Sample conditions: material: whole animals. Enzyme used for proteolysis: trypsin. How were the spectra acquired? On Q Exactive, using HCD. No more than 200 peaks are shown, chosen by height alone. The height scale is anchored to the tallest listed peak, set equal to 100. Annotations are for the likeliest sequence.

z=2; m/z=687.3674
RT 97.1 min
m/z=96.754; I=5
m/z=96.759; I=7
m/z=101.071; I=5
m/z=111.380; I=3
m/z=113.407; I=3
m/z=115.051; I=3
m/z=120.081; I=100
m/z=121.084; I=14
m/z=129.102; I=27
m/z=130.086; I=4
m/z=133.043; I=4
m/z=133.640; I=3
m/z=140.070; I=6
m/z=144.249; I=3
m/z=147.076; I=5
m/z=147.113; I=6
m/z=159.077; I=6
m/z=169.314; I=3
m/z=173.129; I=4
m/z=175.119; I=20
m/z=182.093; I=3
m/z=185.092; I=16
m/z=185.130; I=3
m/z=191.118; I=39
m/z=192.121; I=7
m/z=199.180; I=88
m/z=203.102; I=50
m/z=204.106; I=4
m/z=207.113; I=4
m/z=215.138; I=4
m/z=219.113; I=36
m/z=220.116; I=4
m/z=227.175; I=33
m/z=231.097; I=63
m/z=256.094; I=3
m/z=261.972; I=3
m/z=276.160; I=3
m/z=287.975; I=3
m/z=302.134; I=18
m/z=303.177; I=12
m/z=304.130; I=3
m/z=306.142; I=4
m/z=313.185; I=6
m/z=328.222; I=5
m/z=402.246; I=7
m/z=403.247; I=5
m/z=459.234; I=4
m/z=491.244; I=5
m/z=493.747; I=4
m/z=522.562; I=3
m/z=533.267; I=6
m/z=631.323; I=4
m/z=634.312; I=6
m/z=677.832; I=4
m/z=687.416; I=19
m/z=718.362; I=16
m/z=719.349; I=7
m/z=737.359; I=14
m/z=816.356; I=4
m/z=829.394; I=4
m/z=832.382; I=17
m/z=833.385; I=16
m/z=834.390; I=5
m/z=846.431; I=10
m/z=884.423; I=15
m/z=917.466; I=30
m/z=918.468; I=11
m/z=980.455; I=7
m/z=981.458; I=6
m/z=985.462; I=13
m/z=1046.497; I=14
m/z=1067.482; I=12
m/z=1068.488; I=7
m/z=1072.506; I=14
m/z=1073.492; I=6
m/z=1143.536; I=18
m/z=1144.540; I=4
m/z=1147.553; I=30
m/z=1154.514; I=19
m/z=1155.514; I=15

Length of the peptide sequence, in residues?
12 amino acid residues.

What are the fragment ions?
y1 147.113; y2 276.160; y4 491.244; y6 718.362; y7 846.431; y8 917.466; y8^2+ 459.234; y9 1046.497; y10 1147.553; b2 227.175; b3 328.222; y1-H2O 129.102; y1-NH3 130.086; y7-NH3 829.394; a2 199.180; TEA internal 302.134; imm(Q) 101.071; y8 isotope 918.468

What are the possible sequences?
LITEAQNLNTEK (prob. 0.99)

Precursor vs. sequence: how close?
The calculated value is m/z 687.3672, and the resulting error is +0.3 ppm.

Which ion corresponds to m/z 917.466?
The peak at m/z 917.466 is assigned to y8, which represents the last 8 residues (AQNLNTEK), charge 1+.

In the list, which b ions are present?
b2 and b3.

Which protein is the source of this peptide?
Dynamin N-terminal domain-containing protein (TRIADDRAFT_54952, B3RTG0, Trichoplax adhaerens), residues 334 to 345.